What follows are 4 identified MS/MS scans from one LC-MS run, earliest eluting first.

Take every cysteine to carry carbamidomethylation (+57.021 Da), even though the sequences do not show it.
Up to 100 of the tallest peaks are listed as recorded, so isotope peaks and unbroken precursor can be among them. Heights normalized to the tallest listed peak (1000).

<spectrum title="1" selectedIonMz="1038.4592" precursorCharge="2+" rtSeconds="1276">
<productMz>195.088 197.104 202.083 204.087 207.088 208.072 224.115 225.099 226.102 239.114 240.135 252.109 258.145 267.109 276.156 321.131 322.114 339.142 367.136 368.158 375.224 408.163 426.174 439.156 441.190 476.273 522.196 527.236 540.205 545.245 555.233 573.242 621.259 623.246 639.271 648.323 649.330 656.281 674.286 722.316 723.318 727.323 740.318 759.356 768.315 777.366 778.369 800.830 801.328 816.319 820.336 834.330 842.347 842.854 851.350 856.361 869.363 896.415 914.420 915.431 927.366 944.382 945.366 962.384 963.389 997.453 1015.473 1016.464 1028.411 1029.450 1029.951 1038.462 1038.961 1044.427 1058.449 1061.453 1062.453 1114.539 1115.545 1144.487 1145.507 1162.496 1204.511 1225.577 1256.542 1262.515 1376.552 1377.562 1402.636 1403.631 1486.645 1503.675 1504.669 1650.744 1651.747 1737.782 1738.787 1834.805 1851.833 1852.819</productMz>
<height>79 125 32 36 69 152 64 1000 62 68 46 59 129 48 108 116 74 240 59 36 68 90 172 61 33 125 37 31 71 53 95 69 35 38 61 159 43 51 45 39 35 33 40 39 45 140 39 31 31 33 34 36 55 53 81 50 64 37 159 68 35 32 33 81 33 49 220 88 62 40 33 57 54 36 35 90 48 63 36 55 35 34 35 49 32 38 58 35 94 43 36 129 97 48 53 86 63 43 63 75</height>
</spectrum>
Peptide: SHNSFTCQVTHEGDTVEK (secure)
Monoisotopic mass: 2074.9014 Da | Matched intensity: 79%
Peak labels: 197.104 a2, 202.083 int NS, 207.088 b2-H2O, 224.115 int HN-CO, 225.099 b2, 226.102 b2 isotope, 239.114 int TH, 252.109 int HN, 258.145 y2-H2O, 267.109 int HE, 276.156 y2, 321.131 b3-H2O, 322.114 b3-NH3, 339.142 b3, 368.158 int THE, 375.224 y3, 408.163 b4-H2O, 426.174 b4, 439.156 int HEGD, 476.273 y4, 545.245 a5, 555.233 b5-H2O, 573.242 b5, 648.323 y6, 649.330 y6 isotope, 656.281 b6-H2O, 674.286 b6, 759.356 y7-H2O, 777.366 y7, 778.369 y7 isotope, 800.830 b14++, 801.328 b14++ isotope, 816.319 b7-H2O, 834.330 b7, 842.347 b15-H2O++, 842.854 b15-H2O++ isotope, 851.350 b15++, 896.415 y8-H2O, 914.420 y8, 915.431 y8 isotope, 944.382 b8-H2O, 945.366 b8-NH3, 962.384 b8, 963.389 b8 isotope, 997.453 y9-H2O, 1015.473 y9, 1029.450 precursor-H2O++, 1029.951 precursor-H2O++ isotope, 1038.462 precursor++, 1038.961 precursor++ isotope, 1044.427 b9-NH3, 1061.453 b9, 1062.453 b9 isotope, 1114.539 y10, 1115.545 y10 isotope, 1144.487 b10-H2O, 1162.496 b10, 1225.577 y11-NH3, 1402.636 y12, 1403.631 y12 isotope, 1486.645 y13-NH3, 1503.675 y13, 1504.669 y13 isotope, 1650.744 y14, 1651.747 y14 isotope, 1737.782 y15, 1738.787 y15 isotope, 1834.805 y16-NH3, 1851.833 y16

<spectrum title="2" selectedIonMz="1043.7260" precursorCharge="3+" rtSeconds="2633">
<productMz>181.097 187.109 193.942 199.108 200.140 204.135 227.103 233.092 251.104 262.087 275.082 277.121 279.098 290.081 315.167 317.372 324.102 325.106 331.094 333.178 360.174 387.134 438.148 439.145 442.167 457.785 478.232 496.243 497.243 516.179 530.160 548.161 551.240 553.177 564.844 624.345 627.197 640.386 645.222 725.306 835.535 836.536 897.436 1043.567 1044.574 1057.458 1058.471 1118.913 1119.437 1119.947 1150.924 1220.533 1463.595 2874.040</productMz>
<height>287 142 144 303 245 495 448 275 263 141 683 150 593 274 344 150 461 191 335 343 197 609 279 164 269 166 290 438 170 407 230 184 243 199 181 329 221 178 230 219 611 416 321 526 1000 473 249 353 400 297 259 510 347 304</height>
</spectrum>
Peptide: YDYCNIPECEEECM[Oxidation]YCSGEKYEGK (probable)
Monoisotopic mass: 3128.1490 Da | Matched intensity: 42%
Peak labels: 187.109 y2-NH3, 204.135 y2, 251.104 a2, 279.098 b2, 315.167 y3-H2O, 333.178 y3, 387.134 int PEC, 438.148 int YCN, 442.167 b3, 478.232 y4-H2O, 496.243 y4, 497.243 y4 isotope, 516.179 int PECE, 553.177 int DYCN, 624.345 y5, 645.222 int PECEE, 897.436 y8, 1057.458 y9, 1150.924 y18++, 1220.533 y10, 1463.595 y12-CH4SO

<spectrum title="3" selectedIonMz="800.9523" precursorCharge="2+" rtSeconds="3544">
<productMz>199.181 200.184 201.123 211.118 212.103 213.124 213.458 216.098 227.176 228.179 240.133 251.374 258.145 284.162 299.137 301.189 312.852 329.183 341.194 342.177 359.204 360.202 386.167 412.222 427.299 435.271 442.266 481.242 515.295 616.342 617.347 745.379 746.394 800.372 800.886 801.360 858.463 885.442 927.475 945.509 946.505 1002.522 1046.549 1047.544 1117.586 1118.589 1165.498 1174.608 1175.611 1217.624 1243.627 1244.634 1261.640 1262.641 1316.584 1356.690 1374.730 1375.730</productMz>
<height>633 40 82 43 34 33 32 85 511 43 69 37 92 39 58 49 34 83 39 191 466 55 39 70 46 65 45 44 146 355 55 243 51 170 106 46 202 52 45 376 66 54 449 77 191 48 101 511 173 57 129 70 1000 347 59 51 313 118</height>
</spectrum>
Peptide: LLISGATSLETGVPSR (secure)
Monoisotopic mass: 1599.8832 Da | Matched intensity: 83%
Peak labels: 199.181 a2, 200.184 a2 isotope, 201.123 int IS, 216.098 int SGA, 227.176 b2, 228.179 b2 isotope, 240.133 int ISG-H2O, 258.145 int ISG, 284.162 int VPS, 329.183 int ISGA, 341.194 y3-H2O, 342.177 y3-NH3, 359.204 y3, 515.295 y5, 616.342 y6, 617.347 y6 isotope, 745.379 y7, 858.463 y8, 945.509 y9, 946.505 y9 isotope, 1046.549 y10, 1047.544 y10 isotope, 1117.586 y11, 1118.589 y11 isotope, 1174.608 y12, 1175.611 y12 isotope, 1243.627 y13-H2O, 1244.634 y13-H2O isotope, 1261.640 y13, 1262.641 y13 isotope, 1374.730 y14, 1375.730 y14 isotope

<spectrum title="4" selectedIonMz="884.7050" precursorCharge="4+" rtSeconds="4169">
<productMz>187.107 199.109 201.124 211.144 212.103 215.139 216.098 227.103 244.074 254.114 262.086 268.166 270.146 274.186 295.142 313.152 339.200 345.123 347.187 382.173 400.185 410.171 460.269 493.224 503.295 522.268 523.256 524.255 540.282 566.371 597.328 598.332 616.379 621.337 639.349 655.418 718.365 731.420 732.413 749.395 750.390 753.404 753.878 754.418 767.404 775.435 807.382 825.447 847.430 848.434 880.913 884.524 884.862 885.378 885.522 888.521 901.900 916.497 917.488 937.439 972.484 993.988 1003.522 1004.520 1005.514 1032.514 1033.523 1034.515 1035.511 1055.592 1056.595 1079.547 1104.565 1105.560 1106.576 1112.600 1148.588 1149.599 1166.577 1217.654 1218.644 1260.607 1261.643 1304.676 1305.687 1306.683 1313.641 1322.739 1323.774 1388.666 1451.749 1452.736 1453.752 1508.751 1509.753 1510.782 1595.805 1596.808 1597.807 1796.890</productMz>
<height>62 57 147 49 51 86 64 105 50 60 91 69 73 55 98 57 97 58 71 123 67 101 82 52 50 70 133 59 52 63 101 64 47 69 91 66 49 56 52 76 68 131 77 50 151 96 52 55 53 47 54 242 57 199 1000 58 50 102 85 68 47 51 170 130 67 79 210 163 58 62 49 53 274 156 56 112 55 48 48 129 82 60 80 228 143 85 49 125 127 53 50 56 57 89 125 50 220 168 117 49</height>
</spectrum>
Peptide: QSGPGLVQPSQSLSITCTVSGFSLTSYGVHWVR (probable)
Monoisotopic mass: 3534.7566 Da | Matched intensity: 44%
Peak labels: 212.103 int GPG, 216.098 b2, 268.166 int PGL, 274.186 y2, 295.142 int QPS-H2O, 313.152 int QPS, 400.185 int PSQS, 410.171 b5-NH3, 460.269 y3, 522.268 b6-H2O, 523.256 b6-NH3, 524.255 b6-NH3 isotope, 540.282 b6, 597.328 y4, 598.332 y4 isotope, 621.337 b7-H2O, 639.349 b7, 749.395 b8-H2O, 753.404 y6, 767.404 b8, 847.430 b9-NH3, 848.434 b9-NH3 isotope, 916.497 y7, 1003.522 y8, 1004.520 y8 isotope, 1079.547 b11, 1104.565 y9, 1105.560 y9 isotope, 1148.588 b12-H2O, 1149.599 b12-H2O isotope, 1166.577 b12, 1217.654 y10, 1261.643 b13-H2O, 1304.676 y11, 1305.687 y11 isotope, 1306.683 y11 2nd isotope, 1451.749 y12, 1508.751 y13, 1509.753 y13 isotope, 1595.805 y14, 1596.808 y14 isotope, 1597.807 y14 2nd isotope

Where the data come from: The digestion used trypsin. MS instrument: Q Exactive | fragmentation: HCD.